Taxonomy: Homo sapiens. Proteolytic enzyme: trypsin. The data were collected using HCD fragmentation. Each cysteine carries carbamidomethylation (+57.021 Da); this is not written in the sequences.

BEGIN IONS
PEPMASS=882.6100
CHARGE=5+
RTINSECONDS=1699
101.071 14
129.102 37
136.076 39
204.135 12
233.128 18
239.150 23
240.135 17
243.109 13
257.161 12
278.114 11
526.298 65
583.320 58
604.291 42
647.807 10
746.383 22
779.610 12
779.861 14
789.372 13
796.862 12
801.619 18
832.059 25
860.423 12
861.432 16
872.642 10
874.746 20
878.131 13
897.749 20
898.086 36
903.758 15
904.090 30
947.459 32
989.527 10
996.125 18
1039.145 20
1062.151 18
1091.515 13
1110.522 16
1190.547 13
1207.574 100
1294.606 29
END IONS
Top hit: KQPHGGQQKPSYGSGYQ[+0.9840]SHQGQQQSYNQSPYSNYGPPQGK
Est. probability: 20%
Next best: KQPHGGQQKPSYGSGYQSHQ[+0.9840]GQQQSYNQSPYSNYGPPQGK, 20%; KQPHGGQQKPSYGSGYQSHQGQQQSYNQSPYSNYGPPQGK via the M+1 peak, 15%; KQPHGGQQKPSYGSGYQSHQGQQQSYN[+0.9840]QSPYSNYGPPQGK, 10%
Peak labels for the first candidate:
* 101.071 = imm. Q
* 129.102 = y1-H2O
* 136.076 = imm. Y
* 204.135 = y2
* 239.150 = b2-H2O
* 240.135 = b2-NH3
* 243.109 = int(NQ)
* 257.161 = b2
* 278.114 = int(YN)
* 526.298 = y5
* 583.320 = y6
* 604.291 = y11++
* 647.807 = y12++
* 746.383 = y7
* 860.423 = y8
* 861.432 = b8
* 904.090 = b25+++
* 947.459 = y9
* 989.527 = b9
* 1039.145 = b28+++
* 1091.515 = b20++
* 1110.522 = y10
* 1190.547 = y11-NH3
* 1207.574 = y11
* 1294.606 = y12